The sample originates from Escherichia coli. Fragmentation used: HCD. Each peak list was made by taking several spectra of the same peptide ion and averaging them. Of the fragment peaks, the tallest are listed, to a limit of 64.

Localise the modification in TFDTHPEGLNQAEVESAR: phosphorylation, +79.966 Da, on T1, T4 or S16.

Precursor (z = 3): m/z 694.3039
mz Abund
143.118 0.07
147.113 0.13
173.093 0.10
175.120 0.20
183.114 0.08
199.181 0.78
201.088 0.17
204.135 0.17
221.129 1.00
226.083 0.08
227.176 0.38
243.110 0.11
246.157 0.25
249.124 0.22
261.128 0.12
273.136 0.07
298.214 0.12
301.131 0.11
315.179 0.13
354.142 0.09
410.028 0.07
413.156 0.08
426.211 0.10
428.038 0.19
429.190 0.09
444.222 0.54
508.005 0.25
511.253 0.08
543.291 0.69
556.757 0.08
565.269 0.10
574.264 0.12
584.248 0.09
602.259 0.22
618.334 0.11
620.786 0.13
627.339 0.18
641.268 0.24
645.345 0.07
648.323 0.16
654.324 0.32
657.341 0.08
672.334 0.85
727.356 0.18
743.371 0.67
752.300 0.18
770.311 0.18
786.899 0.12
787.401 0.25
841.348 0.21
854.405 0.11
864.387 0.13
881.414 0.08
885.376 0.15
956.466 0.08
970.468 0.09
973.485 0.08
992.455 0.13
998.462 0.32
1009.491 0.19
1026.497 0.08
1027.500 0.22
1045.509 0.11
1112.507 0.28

y5 at 641.268, b9 at 998.462 and b10 at 1112.507 can be explained by S16 but not by T4. y5 at 641.268, b9 at 998.462 and b10 at 1112.507 will fit S16 but will not fit T1. The location is S16: TFDTHPEGLNQAEVES[Phospho]AR.

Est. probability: 99%
Explained peaks: {"175.12": "y1", "246.16": "y2", "413.16": "y3", "641.27": "y5", "770.31": "y6", "841.35": "y7", "249.12": "b2", "602.26": "b5", "885.38": "b8", "998.46": "b9", "1112.51": "b10", "556.76": "b10^2", "620.79": "b11^2", "315.18": "y3-98", "444.22": "y4-98", "543.29": "y5-98", "672.33": "y6-98", "752.30": "y6-18", "743.37": "y7-98", "584.25": "b5-18", "221.13": "a2", "574.26": "a5", "970.47": "a9", "173.09": "internal-AE-28", "201.09": "internal-AE", "243.11": "internal-NQ", "354.14": "internal-DTH", "511.25": "internal-PEGLN"}